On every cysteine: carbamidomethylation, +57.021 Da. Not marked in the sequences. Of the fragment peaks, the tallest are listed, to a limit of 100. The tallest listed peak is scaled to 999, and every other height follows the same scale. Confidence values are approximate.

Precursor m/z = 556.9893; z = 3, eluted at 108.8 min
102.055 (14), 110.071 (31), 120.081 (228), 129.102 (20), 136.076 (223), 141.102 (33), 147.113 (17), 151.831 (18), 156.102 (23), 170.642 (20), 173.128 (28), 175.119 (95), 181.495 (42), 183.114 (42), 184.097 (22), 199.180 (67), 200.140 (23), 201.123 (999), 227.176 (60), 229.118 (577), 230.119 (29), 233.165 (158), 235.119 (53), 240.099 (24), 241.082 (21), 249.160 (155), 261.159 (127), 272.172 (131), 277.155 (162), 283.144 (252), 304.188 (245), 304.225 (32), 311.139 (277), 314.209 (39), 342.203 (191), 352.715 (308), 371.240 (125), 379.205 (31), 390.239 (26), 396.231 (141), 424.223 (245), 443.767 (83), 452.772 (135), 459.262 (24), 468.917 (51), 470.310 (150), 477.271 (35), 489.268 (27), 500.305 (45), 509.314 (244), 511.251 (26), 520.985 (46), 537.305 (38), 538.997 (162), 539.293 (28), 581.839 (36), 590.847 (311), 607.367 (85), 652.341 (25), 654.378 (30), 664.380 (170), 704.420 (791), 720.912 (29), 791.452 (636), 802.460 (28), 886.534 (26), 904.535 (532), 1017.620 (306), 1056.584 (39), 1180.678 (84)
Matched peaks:
175.119,y(1) +R
272.172,y(2) +P
371.240,y(3) +V
470.310,y(4) +V
607.367,y(5) +H
304.188,y(5)(2+)
704.420,y(6) +P
352.715,y(6)(2+)
791.452,y(7) +S
396.231,y(7)(2+)
904.535,y(8) +L
452.772,y(8)(2+)
1017.620,y(9) +L
509.314,y(9)(2+)
1180.678,y(10) +Y
590.847,y(10)(2+)
664.380,y(11)(2+) +F
229.118,b(2) +DL
342.203,b(3) +L
489.268,b(4) +F
652.341,b(5) +Y
886.534,y(8)-H2O
443.767,y(8)-H2O(2+)
500.305,y(9)-H2O(2+)
581.839,y(10)-H2O(2+)
201.123,a(2)
314.209,a(3)
199.180,internal LL-CO
227.176,internal LL
233.165,internal LF-CO
235.119,internal PH
249.160,internal YL-CO
261.159,internal LF
277.155,internal YL
283.144,internal FY-CO
311.139,internal FY
390.239,internal YLL
424.223,internal LFY
477.271,internal YLLS
537.305,internal LLFY
110.071,imm H
120.081,imm F
136.076,imm Y
230.119,b(2) iso1
Peptide call: DLLFYLLSPHVVPR
Match probability: 99%
Other possibilities: n/a
PTMs: none; Elemental formula: C81H125N19O19; Theoretical neutral mass: 1667.9399 Da; Error: +3.7 ppm; Matched intensity: 91%; Cleavages seen: 12 of 13; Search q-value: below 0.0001; Organism: Toxoplasma gondii; Order not fixed by the main ion series: D1-L2

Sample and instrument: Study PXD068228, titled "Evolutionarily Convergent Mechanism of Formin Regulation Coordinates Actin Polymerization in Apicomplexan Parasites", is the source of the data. Sample source (organism): Toxoplasma gondii ME49. Conditions of this sample: strain: ME49; extract: in-gel tryptic digest. Enzymatic digestion was performed using trypsin. Acquired on Orbitrap Eclipse.